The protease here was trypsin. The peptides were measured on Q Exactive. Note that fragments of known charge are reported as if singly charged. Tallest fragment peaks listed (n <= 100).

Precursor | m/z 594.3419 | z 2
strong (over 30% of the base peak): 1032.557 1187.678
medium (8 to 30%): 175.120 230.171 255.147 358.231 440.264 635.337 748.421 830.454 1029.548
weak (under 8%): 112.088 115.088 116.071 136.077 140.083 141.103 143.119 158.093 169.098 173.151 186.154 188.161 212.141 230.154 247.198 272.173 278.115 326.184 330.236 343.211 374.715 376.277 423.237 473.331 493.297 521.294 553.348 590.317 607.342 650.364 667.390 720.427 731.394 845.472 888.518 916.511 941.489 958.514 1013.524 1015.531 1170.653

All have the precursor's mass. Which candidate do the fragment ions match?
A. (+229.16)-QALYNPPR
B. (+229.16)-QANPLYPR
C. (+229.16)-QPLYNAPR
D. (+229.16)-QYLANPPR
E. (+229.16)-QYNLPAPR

Selected: E, (+229.16)-QYNLPAPR. Tally of matched b and y ions: 5 for A, 5 for B, 7 for C, 7 for D and 13 for E.

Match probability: 0.99
Assignments: prec at 1187.678 | y2-NH3 at 255.147 | b3 at 635.337 | b4 at 748.421 | whole tag at 230.171 | b1 at 358.231 | y7 at 830.454 | y4 at 440.264 | y1 at 175.120 | b6 at 916.511 | a1 at 330.236 | y2 at 272.173 | a4 at 720.427 | b2 at 521.294 | y4-NH3 at 423.237 | imm(R-NH3) at 112.088 | y1-NH3 at 158.093 | a6 at 888.518 | y6 at 667.390 | y5 at 553.348 | a3 at 607.342 | internal-YN at 278.115 | imm(Y) at 136.077 | b5 at 845.472 | internal-PA at 169.098 | y3-NH3 at 326.184 | internal-PA-CO at 141.103 | y6-NH3 at 650.364 | a2 at 493.297 | b4-NH3 at 731.394 | y3 at 343.211